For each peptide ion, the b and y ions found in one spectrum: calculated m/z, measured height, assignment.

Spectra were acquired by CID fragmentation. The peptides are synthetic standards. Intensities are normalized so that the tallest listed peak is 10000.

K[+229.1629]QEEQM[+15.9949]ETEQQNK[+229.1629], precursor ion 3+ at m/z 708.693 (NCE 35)
(372.708 417) (b4++);(373.722 417) (y4++);(376.276 833) (y1+);(438.243 417) (y5++);(488.767 833) (y6++);(490.319 2084) (y2+);(510.255 417) (b6++);(574.776 1250) (b7++);(615.366 417) (b3+);(618.377 2084) (y3+);
(625.300 833) (b8++);(626.806 1250) (y8++);(689.822 4167) (b9++);(690.835 10000) (y9++);(744.409 417) (b4+);(746.436 1666) (y4+);(753.851 2084) (b10++);(817.880 2500) (b11++);(819.878 417) (y11++);(872.468 417) (b5+);
(875.478 1666) (y5+);(976.526 833) (y6+)

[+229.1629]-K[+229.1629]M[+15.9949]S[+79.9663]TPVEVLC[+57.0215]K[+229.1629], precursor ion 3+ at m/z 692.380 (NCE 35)
(294.218 200) (b1++);(367.735 100) (b2++);(376.276 500) (y1+);(439.254 200) (y5++);(536.306 1300) (y2+);(537.315 500) (y7++);(587.428 100) (b1+);(599.819 400) (b6++);(649.390 1300) (y3+);(664.340 2100) (b7++);
(671.338 10000) (y9++);(713.875 400) (b8++);(734.464 200) (b2+);(748.459 800) (y4+);(770.417 700) (b9++);(850.432 100) (b10++);(877.501 600) (y5+);(901.462 100) (b3+);(1073.623 1100) (y7+);(1174.670 400) (y8+)

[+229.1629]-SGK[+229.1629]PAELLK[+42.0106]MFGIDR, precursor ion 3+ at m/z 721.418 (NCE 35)
(230.629 1000) (y4++);(290.146 200) (y2+);(317.202 300) (b1+);(366.244 2100) (b3++);(374.224 200) (b2+);(403.230 100) (y3+);(414.771 100) (b4++);(450.289 1300) (b5++);(460.251 1400) (y4+);(514.811 9800) (b6++);
(571.353 7798) (b7++);(607.320 2500) (y5+);(627.895 6499) (b8++);(632.342 300) (y10++);(712.948 6401) (b9++);(731.482 900) (b3+);(738.360 3401) (y6+);(778.468 6699) (b10++);(828.534 200) (b4+);(852.002 3501) (b11++);
(880.513 4299) (b12++);(895.016 400) (y13++);(899.571 400) (b5+);(908.466 3501) (y7+);(923.527 1801) (y14++);(937.055 600) (b13++);(994.568 10000) (b14++);(1021.550 1801) (y8+);(1028.614 600) (b6+);(1134.634 2300) (y9+);
(1141.698 600) (b7+);(1254.782 800) (b8+);(1263.677 500) (y10+);(1334.714 100) (y11+);(1424.888 200) (b9+);(1431.766 1600) (y12+);(1555.928 100) (b10+)

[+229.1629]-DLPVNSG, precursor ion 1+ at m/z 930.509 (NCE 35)
(345.197 6699) (b1+);(458.281 10000) (b2+);(473.235 1300) (y5+);(555.334 1899) (b3+);(586.320 1300) (y6+);(654.402 5098) (b4+);(768.445 5601) (b5+);(855.477 4299) (b6+)

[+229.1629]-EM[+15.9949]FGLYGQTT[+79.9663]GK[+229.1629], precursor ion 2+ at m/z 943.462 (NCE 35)
(359.213 1200) (b1+);(376.276 1300) (y1+);(433.297 10000) (y2+);(506.248 800) (b2+);(588.797 200) (y8++);(614.311 300) (y3+);(617.308 1000) (y9++);(653.317 800) (b3+);(710.338 800) (b4+);(715.359 800) (y4+);
(764.359 200) (y11++);(823.422 2300) (b5+);(843.417 300) (y5+);(900.439 3201) (y6+);(986.485 2900) (b6+);(1043.507 1000) (b7+);(1063.502 1400) (y7+);(1171.566 1400) (b8+);(1176.586 300) (y8+);(1233.608 1000) (y9+);
(1272.613 1000) (b9+);(1380.676 600) (y10+);(1453.627 100) (b10+);(1510.649 200) (b11+);(1527.712 300) (y11+)

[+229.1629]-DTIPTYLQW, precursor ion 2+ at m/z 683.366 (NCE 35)
(205.097 100) (y1+);(333.156 1000) (y2+);(446.240 900) (y3+);(559.329 10000) (b3+);(609.303 400) (y4+);(757.429 800) (b5+);(807.404 6401) (y6+);(920.488 4299) (y7+);(1033.577 2700) (b7+);(1161.635 1000) (b8+)

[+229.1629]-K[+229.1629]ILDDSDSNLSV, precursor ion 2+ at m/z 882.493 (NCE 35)
(565.845 100) (b6++);(587.428 600) (b1+);(623.358 5000) (b7++);(666.874 700) (b8++);(700.512 400) (b2+);(721.336 200) (y7+);(723.896 9199) (b9++);(780.438 10000) (b10++);(813.596 400) (b3+);(823.954 5898) (b11++);
(836.363 200) (y8+);(928.623 1200) (b4+);(1043.650 1100) (b5+);(1130.682 100) (b6+);(1245.709 400) (b7+);(1332.741 200) (b8+);(1446.784 200) (b9+)

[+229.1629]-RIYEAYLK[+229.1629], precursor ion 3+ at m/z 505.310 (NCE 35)
(193.639 400) (b1++);(245.184 500) (y2++);(250.181 500) (b2++);(326.715 300) (y3++);(331.713 600) (b3++);(376.276 8999) (y1+);(386.271 200) (b1+);(396.234 8999) (b4++);(431.753 5298) (b5++);(489.360 10000) (y2+);
(513.284 3799) (b6++);(569.827 2500) (b7++);(652.423 3401) (y3+);(662.419 200) (b3+);(723.460 3799) (y4+);(791.461 700) (b4+);(852.503 400) (y5+);(862.498 900) (b5+);(1015.566 200) (y6+);(1025.562 800) (b6+);
(1138.646 400) (b7+)

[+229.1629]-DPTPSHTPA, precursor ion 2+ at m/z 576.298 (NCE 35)
(187.108 600) (y2+);(288.155 300) (y3+);(345.197 1100) (b1+);(425.214 200) (y4+);(432.724 1200) (b6++);(442.250 100) (b2+);(483.248 10000) (b7++);(512.246 300) (y5+);(531.775 700) (b8++);(543.298 900) (b3+);
(609.299 100) (y6+);(727.382 300) (b5+);(807.400 700) (y8+);(864.441 500) (b6+);(965.489 2000) (b7+)

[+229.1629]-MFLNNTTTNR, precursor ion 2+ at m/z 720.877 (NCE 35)
(289.162 300) (y2+);(361.211 6099) (b1+);(390.210 600) (y3+);(467.241 600) (y8++);(491.257 1500) (y4+);(508.279 6201) (b2+);(540.775 200) (y9++);(592.305 1801) (y5+);(621.363 4399) (b3+);(706.348 2400) (y6+);
(735.406 2200) (b4+);(820.391 4099) (y7+);(849.449 3401) (b5+);(933.475 5400) (y8+);(950.497 3201) (b6+);(1051.544 2400) (b7+);(1080.543 10000) (y9+);(1152.592 1801) (b8+);(1266.635 3000) (b9+)